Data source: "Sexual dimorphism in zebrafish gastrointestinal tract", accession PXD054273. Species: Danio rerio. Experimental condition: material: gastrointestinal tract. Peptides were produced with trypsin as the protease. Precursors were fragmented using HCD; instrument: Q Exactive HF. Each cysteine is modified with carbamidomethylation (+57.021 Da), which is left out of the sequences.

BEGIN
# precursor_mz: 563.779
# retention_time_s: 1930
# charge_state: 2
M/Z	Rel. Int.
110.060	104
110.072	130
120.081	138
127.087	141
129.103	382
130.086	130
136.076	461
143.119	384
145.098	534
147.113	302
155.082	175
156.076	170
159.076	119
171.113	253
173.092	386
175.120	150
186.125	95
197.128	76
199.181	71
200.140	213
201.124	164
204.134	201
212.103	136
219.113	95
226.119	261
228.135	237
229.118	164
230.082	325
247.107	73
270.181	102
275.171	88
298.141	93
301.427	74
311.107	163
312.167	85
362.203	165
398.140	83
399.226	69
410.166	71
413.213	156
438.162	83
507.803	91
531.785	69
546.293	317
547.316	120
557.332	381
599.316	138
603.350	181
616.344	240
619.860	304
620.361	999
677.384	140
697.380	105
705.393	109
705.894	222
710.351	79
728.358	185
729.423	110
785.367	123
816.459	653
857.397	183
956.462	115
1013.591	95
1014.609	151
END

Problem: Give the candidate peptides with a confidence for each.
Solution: YM[+15.9949]SLAEQLR (almost certain)

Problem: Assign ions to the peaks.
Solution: 136.08 is immonium Y, 175.12 is y1, 247.11 is b2-CH4SO, 311.11 is b2, 398.14 is b3, 531.79 is prec-CH4SO^2, 599.32 is y5-NH3, 616.34 is y5, 729.42 is y6, 816.46 is y7

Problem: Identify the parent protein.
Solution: Fibrinogen alpha chain (fga, B8A5L6), residues 123 to 131.

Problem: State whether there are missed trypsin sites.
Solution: Count: 0.